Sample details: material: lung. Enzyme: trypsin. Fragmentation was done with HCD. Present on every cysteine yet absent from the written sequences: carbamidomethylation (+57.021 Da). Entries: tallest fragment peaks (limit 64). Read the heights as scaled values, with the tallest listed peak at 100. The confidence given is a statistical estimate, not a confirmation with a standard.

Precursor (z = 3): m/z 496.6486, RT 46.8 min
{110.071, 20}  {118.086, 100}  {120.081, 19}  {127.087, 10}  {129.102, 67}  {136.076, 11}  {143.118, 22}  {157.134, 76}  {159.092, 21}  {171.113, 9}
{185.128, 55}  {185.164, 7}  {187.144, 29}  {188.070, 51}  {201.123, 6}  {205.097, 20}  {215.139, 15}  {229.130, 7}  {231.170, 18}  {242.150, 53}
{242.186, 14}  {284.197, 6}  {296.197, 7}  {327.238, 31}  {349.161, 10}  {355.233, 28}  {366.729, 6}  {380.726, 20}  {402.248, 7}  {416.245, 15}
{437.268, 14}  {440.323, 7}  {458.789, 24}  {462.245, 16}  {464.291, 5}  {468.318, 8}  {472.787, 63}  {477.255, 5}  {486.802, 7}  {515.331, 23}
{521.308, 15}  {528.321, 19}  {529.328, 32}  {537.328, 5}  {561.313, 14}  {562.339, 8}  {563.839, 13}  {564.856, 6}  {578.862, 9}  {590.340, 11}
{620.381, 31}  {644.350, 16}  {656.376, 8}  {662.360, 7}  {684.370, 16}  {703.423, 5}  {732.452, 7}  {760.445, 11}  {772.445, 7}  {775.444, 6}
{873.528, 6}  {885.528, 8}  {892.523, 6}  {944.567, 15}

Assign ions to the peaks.
118.086 y(1) +V
231.170 y(2) +L
892.523 y(9)
185.128 b(2) +LA
242.150 b(3) +G
355.233 b(4) +L
468.318 b(5) +L
944.567 b(10)
472.787 b(10)^2+
529.328 b(11)^2+ +L
578.862 b(12)^2+ +V
620.381 b(13)-H2O^2+
157.134 a(2)
327.238 a(4)
440.323 a(5)
143.118 int. GL-CO
171.113 int. GL
187.144 int. TL-CO
201.123 int. VT
215.139 int. TL
242.186 int. LK
284.197 int. GLL
349.161 int. PGGH
462.245 int. PGGHL
561.313 int. PGGHLV
110.071 imm H

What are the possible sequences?
LAGLLKPGGHLVTLV
Match confidence: 0.99

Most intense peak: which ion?
At m/z 118.086: y(1), corresponding to the last residue (V), charge 1+.

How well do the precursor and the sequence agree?
Against the calculated m/z of 496.6485, the error is +0.3 ppm.

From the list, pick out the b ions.
b2, b3, b4, b5, b10, b11 and b12.